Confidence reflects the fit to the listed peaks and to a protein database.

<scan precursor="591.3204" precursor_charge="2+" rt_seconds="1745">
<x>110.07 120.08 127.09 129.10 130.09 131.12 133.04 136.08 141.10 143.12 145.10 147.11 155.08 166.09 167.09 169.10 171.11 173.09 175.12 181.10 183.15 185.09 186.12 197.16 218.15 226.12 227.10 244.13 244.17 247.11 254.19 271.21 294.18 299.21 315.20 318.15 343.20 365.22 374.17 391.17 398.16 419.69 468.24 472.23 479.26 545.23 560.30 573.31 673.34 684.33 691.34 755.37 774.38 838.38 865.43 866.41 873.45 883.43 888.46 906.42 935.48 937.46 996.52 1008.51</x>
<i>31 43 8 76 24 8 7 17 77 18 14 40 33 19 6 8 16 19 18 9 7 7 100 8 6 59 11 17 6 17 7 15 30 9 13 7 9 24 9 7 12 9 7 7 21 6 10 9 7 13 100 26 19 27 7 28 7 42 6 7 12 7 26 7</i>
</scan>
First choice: (+57.02)-KIQASTMAFK
ID confidence: 0.65
Close rivals: K(+57.02)IQASTMAFK [0.25]
The fragments leave the site open.
Source protein: Transgelin-2 (TAGLN2, P37802); Protein positions: 79-88; Precursor neutral mass: 1180.626 Da
Fragment assignments (top candidate): y1 147.11, y2 294.18, y3 365.22, y6 684.33, y7 755.37, y8 883.43, y9 996.52, b1 186.12, b2 299.21, b8 888.46, y1-H2O 129.10, y1-NH3 130.09, y8-H2O 865.43, y8-NH3 866.41, a2 271.21, internal ASTM 391.17, Imm-F 120.08

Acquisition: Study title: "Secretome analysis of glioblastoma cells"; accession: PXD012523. The sample is from Homo sapiens. Sample conditions: strain: LN308 glioblastoma cell line; material: conditioned medium (secretome); medium: serum-free DMEM; extract: ethanol-precipitated proteins, tryptic digest. The proteins had been digested by trypsin. These are HCD spectra acquired on Q Exactive.